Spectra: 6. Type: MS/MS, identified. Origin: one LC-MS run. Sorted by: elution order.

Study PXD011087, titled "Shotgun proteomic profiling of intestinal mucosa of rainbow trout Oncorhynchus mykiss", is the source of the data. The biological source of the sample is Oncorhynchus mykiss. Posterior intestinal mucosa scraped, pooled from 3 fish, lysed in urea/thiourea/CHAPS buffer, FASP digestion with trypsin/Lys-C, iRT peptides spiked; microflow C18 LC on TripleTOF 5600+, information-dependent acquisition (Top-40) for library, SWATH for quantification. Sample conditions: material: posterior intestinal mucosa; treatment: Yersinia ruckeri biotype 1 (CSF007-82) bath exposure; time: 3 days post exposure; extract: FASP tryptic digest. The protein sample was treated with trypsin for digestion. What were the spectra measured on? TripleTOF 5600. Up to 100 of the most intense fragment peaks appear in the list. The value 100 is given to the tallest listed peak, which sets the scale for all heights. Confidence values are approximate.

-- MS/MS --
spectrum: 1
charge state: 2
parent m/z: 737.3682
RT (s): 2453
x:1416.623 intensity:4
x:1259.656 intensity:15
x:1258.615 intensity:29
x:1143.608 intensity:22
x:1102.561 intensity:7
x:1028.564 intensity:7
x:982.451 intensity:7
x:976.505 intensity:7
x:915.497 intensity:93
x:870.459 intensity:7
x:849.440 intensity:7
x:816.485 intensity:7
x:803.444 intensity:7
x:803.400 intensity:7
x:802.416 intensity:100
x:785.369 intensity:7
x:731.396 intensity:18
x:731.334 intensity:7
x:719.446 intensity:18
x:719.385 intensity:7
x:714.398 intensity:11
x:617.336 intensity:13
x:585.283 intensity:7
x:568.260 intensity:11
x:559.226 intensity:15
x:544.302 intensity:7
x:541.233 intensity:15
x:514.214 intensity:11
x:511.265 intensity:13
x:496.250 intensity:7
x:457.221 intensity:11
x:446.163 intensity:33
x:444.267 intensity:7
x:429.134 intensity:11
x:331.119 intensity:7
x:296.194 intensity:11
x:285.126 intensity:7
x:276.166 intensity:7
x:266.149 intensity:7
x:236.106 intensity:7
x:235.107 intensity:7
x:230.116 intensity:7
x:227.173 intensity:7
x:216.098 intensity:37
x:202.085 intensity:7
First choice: SQDDIIANSQNLR
ID confidence: 0.90
Chemical formula: C59H100N20O24; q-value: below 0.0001
Fragment ions:
m/z 617.336: y5
m/z 802.416: y7
m/z 915.497: y8
m/z 1143.608: y10
m/z 1258.615: y11
m/z 216.098: b2
m/z 331.119: b3
m/z 559.226: b5
m/z 541.233: b5-H2O
m/z 227.173: int II

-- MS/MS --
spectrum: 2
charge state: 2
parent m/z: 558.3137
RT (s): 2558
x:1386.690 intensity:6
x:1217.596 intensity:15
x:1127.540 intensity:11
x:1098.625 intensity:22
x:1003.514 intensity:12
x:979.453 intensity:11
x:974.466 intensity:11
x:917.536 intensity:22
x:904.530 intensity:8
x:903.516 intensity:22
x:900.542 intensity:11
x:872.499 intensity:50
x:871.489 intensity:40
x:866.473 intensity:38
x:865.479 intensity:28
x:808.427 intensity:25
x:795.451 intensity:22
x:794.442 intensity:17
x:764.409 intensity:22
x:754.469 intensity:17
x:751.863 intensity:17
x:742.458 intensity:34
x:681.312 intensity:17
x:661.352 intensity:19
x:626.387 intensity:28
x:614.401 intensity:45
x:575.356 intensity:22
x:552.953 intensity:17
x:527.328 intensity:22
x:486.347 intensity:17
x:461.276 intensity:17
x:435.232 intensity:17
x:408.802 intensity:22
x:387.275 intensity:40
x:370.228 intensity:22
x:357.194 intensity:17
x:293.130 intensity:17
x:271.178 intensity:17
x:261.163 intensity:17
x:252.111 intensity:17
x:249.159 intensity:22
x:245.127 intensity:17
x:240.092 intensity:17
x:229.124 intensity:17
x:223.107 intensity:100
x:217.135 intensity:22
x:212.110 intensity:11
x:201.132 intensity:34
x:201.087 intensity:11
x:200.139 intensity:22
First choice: IMEQGAVVLR
ID confidence: 0.99
Chemical formula: C48H86N14O14S; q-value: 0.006
Fragment ions:
m/z 387.275: y3
m/z 486.347: y4
m/z 614.401: y6
m/z 742.458: y7
m/z 871.489: y8
m/z 271.178: y2-NH3
m/z 217.135: a2

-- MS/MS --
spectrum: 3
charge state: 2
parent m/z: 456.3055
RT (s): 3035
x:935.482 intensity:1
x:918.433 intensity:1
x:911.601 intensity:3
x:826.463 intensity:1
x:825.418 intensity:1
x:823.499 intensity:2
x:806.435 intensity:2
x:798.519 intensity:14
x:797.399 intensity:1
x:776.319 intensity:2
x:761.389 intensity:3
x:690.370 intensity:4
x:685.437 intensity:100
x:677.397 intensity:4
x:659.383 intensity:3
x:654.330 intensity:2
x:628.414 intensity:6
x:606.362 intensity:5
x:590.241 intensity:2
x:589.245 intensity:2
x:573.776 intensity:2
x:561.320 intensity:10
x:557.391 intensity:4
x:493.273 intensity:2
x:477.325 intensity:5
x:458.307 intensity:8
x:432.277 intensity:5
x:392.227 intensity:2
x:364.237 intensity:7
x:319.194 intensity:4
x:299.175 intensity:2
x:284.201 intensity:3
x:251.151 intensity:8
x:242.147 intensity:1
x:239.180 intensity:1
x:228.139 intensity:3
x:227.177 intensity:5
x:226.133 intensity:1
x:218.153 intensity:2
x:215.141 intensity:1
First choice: ILGAVAIVR
ID confidence: 0.99
Chemical formula: C42H78N12O10; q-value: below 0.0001
Fragment ions:
m/z 458.307: y4
m/z 628.414: y6
m/z 685.437: y7
m/z 798.519: y8
m/z 227.177: b2
m/z 284.201: b3
m/z 911.601: parent

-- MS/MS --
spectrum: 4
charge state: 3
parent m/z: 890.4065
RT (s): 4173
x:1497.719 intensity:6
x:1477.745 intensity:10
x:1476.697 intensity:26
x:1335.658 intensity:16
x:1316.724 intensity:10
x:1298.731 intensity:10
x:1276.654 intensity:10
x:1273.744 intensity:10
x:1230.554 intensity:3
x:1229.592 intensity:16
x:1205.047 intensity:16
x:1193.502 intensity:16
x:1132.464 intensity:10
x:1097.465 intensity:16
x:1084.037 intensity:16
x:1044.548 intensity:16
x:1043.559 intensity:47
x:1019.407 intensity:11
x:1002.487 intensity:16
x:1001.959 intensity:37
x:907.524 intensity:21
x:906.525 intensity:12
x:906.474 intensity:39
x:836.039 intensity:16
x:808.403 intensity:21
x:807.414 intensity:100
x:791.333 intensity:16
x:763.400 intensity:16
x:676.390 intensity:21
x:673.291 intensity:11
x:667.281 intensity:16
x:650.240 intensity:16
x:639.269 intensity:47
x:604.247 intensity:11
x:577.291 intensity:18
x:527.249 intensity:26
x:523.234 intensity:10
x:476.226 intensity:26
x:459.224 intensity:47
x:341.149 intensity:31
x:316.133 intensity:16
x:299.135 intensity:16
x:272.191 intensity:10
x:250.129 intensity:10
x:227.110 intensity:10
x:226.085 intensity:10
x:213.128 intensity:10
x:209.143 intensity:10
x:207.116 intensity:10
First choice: YPENYPSNLDC[Carbamidomethyl]SWHVMVTPGFR
ID confidence: 0.90
Chemical formula: C120H169N31O35S2; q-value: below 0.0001
Fragment ions:
m/z 676.390: y6
m/z 807.414: y7
m/z 906.474: y8
m/z 1043.559: y9
m/z 1476.697: y12
m/z 1001.959: y17²⁺
m/z 1205.047: y20²⁺
m/z 667.281: b5
m/z 1193.502: b10
m/z 1097.465: b18²⁺
m/z 650.240: b5-NH3
m/z 299.135: int PSN
m/z 527.249: int PSNLD

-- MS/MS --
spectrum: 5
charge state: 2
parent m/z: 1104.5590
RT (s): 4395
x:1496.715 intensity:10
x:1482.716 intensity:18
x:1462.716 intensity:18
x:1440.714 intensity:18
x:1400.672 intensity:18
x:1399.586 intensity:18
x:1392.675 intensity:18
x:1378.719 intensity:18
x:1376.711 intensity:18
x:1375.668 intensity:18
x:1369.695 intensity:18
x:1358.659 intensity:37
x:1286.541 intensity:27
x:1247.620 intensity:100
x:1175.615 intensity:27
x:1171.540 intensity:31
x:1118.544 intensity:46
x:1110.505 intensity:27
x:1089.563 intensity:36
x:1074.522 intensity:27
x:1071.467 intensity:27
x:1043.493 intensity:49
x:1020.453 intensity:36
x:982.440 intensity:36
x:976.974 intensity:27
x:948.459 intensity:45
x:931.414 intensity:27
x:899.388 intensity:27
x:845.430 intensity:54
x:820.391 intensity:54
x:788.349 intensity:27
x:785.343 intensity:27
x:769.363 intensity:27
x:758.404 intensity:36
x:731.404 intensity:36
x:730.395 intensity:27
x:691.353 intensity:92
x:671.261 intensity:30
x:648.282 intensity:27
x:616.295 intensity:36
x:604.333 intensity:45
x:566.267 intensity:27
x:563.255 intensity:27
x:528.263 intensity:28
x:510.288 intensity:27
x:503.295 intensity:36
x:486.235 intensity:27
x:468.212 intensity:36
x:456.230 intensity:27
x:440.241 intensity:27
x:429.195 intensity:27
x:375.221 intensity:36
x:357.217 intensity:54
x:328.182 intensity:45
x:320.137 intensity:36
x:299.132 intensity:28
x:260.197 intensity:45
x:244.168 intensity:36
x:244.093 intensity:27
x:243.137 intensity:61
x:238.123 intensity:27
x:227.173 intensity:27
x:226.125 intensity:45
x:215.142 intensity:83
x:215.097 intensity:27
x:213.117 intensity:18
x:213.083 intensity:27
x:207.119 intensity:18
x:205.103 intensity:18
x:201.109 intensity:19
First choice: ELITAASFQEAVQESTQDLK
ID confidence: 0.90
Chemical formula: C95H154N24O36; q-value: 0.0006
Fragment ions:
m/z 260.197: y2
m/z 375.221: y3
m/z 604.333: y5
m/z 691.353: y6
m/z 820.391: y7
m/z 948.459: y8
m/z 1247.620: y11
m/z 1375.668: y12
m/z 243.137: b2
m/z 357.217: y3-H2O
m/z 1358.659: y12-NH3
m/z 510.288: b5-H2O
m/z 215.142: a2

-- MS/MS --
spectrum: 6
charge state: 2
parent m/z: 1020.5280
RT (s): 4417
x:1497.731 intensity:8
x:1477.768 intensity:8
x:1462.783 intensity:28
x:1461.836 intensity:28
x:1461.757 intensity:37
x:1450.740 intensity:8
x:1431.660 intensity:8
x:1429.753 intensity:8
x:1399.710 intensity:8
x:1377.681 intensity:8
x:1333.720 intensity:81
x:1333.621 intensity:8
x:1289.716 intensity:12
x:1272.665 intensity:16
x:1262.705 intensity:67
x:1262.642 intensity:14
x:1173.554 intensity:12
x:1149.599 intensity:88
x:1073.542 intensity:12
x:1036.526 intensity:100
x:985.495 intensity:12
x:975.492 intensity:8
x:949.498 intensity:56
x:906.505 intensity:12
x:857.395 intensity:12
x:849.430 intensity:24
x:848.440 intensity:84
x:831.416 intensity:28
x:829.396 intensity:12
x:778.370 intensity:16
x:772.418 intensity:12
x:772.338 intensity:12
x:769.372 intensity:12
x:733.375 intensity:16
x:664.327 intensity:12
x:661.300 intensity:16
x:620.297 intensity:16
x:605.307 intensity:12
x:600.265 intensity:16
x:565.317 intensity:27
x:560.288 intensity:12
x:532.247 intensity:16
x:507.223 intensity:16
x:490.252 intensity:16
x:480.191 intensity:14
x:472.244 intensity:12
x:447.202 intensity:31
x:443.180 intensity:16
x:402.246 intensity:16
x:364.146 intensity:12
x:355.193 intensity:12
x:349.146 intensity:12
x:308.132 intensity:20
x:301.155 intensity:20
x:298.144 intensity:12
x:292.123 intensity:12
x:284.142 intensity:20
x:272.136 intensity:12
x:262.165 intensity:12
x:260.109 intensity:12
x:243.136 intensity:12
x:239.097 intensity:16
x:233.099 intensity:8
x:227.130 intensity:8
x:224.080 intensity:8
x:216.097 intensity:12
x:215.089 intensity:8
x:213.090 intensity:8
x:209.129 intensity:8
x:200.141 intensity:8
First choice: VTASGYQALLSTPWYLNR
ID confidence: 0.99
Chemical formula: C94H142N24O27; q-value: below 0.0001
Fragment ions:
m/z 402.246: y3
m/z 565.317: y4
m/z 848.440: y6
m/z 949.498: y7
m/z 1036.526: y8
m/z 1149.599: y9
m/z 1262.705: y10
m/z 1333.720: y11
m/z 1461.757: y12
m/z 778.370: b8
m/z 272.136: y2-NH3
m/z 831.416: y6-NH3
m/z 1073.542: b11-H2O
m/z 1272.665: b13-NH3
m/z 216.097: int ASG
m/z 284.142: int PW
m/z 447.202: int PWY
m/z 560.288: int PWYL